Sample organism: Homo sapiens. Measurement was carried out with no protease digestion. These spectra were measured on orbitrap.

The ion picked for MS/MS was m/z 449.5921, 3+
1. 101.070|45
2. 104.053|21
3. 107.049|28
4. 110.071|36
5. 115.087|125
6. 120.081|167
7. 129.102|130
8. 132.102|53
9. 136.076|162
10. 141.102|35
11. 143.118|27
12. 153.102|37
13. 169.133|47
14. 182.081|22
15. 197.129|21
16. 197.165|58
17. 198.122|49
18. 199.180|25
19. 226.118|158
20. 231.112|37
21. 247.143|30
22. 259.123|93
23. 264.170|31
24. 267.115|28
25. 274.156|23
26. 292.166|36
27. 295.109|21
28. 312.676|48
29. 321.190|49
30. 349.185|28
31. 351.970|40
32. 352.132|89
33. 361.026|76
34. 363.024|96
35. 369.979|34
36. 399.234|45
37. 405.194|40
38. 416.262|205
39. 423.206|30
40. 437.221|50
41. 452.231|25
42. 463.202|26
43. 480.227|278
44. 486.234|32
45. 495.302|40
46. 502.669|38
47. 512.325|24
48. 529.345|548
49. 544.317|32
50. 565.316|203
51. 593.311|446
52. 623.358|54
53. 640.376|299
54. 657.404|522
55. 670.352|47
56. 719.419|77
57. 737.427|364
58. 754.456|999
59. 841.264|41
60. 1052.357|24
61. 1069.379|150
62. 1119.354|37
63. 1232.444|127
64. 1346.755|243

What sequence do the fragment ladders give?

Precursor (3+) at m/z 449.5921: neutral mass 1345.754 Da.

Here is the y series, read from the C-terminus and starting from water plus a proton (19.018):
y1 132.102: +113.084 = L/I
y3 416.262: +284.160 = a gap that may be Q + R (this step gives no order)
y4 529.345: +113.083 = L/I
y5 657.404: +128.059 = Q
y6 754.456: +97.052 = P
End of the y ladder to MH+: 592.31 = a gap of unknown composition

b series read N-terminus first; origin at a proton (1.007):
b2 292.166: +291.159 = a gap that may be K + Y (this step gives no order)
b3 423.206: +131.040 = M
b4 480.227: +57.021 = G
b5 593.311: +113.084 = L/I

That gives [gap 291.159]MGLPQL[gap 284.160]L; these steps do not settle the rest. L is written for L/I.

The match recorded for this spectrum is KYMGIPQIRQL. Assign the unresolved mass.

KY weighs 291.158, for the gap of 291.159.
RQ weighs 284.160, for the gap of 284.160.
Whole peptide: calculated 1345.754 Da, measured 1345.754.

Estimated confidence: very high
Annotated peaks: 101.070 [immonium Q]; 104.053 [immonium M]; 132.102 [y1]; 136.076 [immonium Y]; 198.122 [int. PQ-CO]; 226.118 [int. PQ]; 264.170 [a2]; 267.115 [int. YM-CO]; 274.156 [b2-H2O]; 292.166 [b2]; 295.109 [int. YM]; 352.132 [int. YMG]; 399.234 [y3-NH3]; 405.194 [b3-H2O]; 416.262 [y3]; 423.206 [b3]; 452.231 [a4]; 463.202 [b4-NH3]; 480.227 [b4]; 495.302 [int. PQIR]; 529.345 [y4]; 565.316 [a5]; 593.311 [b5]; 623.358 [int. PQIRQ]; 640.376 [y5-NH3]; 657.404 [y5]; 737.427 [y6-NH3]; 754.456 [y6]; 1346.755 [prec]